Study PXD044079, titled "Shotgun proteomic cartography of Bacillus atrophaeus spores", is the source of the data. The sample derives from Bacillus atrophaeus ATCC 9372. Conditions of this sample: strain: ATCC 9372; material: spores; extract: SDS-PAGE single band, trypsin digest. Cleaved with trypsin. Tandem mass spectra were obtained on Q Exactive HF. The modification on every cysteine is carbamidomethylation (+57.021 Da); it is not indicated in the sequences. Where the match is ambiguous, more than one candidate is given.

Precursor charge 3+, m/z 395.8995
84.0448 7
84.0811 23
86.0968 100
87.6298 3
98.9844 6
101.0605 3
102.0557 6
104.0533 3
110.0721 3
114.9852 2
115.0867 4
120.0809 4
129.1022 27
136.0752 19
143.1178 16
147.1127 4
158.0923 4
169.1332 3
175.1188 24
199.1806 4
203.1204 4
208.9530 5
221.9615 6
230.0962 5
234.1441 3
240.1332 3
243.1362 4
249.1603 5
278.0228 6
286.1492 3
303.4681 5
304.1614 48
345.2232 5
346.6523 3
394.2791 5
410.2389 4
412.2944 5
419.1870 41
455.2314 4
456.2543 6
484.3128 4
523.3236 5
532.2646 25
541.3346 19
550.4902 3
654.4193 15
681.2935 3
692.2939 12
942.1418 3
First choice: GLKIELIDER
Probability: 0.99
Mods: none
Theoretical neutral mass: 1184.6765 Da
Matched intensity: 63%
Backbone bonds with an ion: 6 of 9
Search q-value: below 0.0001
Protein match: DNA topoisomerase 4 subunit B (parE, A0ABM5LWY9)
Species: Bacillus atrophaeus
Precursor neutral mass: 1184.677 Da
Fragment annotation:
mz,ion
84.0448,Imm-E-18
84.0811,Imm-K-17
86.0968,Imm-L/I
102.0557,Imm-E
143.1178,a2
158.0923,y1-17
175.1188,y1
243.1362,IE internal
286.1492,y2-18
304.1614,y2
394.2791,b4-18
412.2944,b4
419.1870,y3
484.3128,LKIE internal
523.3236,b5-18
541.3346,b5
654.4193,b6